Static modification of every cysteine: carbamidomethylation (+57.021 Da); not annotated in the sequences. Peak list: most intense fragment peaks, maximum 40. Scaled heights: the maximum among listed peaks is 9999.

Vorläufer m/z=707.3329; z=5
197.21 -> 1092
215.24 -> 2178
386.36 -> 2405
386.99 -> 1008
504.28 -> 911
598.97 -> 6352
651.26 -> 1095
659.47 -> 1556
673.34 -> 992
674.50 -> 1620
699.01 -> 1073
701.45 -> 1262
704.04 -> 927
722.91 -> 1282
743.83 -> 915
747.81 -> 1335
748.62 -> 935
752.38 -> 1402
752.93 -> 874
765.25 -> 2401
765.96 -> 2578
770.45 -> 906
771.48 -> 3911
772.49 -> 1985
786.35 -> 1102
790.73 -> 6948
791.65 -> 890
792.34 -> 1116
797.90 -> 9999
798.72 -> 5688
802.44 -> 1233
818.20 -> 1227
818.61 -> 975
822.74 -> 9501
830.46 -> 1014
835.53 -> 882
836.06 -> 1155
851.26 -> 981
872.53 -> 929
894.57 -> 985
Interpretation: NHEEEMKEFSNQVVGQVNVEM(+15.99)DATPGIDLTR
Posterior probability: 55%
Measured neutral mass: 3531.628 Da
Fragment matches:
197.21 -> 1092 = unassigned
215.24 -> 2178 = unassigned
386.36 -> 2405 = unassigned
386.99 -> 1008 = unassigned
504.28 -> 911 = y4
598.97 -> 6352 = unassigned
651.26 -> 1095 = unassigned
659.47 -> 1556 = unassigned
673.34 -> 992 = unassigned
674.50 -> 1620 = y6
699.01 -> 1073 = unassigned
701.45 -> 1262 = unassigned
704.04 -> 927 = prec-H2O 5+
722.91 -> 1282 = unassigned
743.83 -> 915 = unassigned
747.81 -> 1335 = unassigned
748.62 -> 935 = unassigned
752.38 -> 1402 = b12 2+ or b6-H2O
752.93 -> 874 = unassigned
765.25 -> 2401 = unassigned
765.96 -> 2578 = unassigned
770.45 -> 906 = b6
771.48 -> 3911 = y7
772.49 -> 1985 = y7 isotope
786.35 -> 1102 = unassigned
790.73 -> 6948 = unassigned
791.65 -> 890 = unassigned
792.34 -> 1116 = unassigned
797.90 -> 9999 = unassigned
798.72 -> 5688 = unassigned
802.44 -> 1233 = unassigned
818.20 -> 1227 = unassigned
818.61 -> 975 = unassigned
822.74 -> 9501 = unassigned
830.46 -> 1014 = unassigned
835.53 -> 882 = unassigned
836.06 -> 1155 = unassigned
851.26 -> 981 = unassigned
872.53 -> 929 = y8
894.57 -> 985 = unassigned

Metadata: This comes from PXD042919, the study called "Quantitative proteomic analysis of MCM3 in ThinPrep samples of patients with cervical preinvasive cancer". The sample was prepared from Homo sapiens. Sample conditions: material: cervical cytology cells (ThinPrep liquid-based sample); method: Orbitrap Fusion Lumos, DDA. Digestion: trypsin. Fragment masses are of low resolution, good to about 0.5 m/z.